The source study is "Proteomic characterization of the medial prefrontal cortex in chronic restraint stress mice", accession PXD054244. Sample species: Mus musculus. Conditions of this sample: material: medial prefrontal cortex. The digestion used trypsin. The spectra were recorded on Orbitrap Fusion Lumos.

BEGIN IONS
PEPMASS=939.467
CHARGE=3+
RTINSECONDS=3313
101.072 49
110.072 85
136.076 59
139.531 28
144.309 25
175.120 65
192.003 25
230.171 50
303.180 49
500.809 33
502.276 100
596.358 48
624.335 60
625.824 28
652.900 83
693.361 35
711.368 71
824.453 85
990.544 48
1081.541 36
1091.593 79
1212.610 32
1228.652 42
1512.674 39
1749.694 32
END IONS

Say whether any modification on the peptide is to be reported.
Yes. On the peptide: a TMTpro tag on the N-terminus.

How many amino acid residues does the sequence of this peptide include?
21 residues long.

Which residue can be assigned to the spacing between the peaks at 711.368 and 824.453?
Observed 113.085, residue mass 113.084, matched to leucine or isoleucine (L/I).

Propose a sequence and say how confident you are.
[TMTpro]-FGDSLQEMVNYHTILFDQAQR, probability 90%

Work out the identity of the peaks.
- imm Q, 101.072
- imm H, 110.072
- imm Y, 136.076
- y1+, 175.120
- y2+, 303.180
- y4+, 502.276
- b3+, 624.335
- b4-H2O+, 693.361
- b4+, 711.368
- b5+, 824.453
- y8+, 990.544
- y9+, 1091.593
- y10+, 1228.652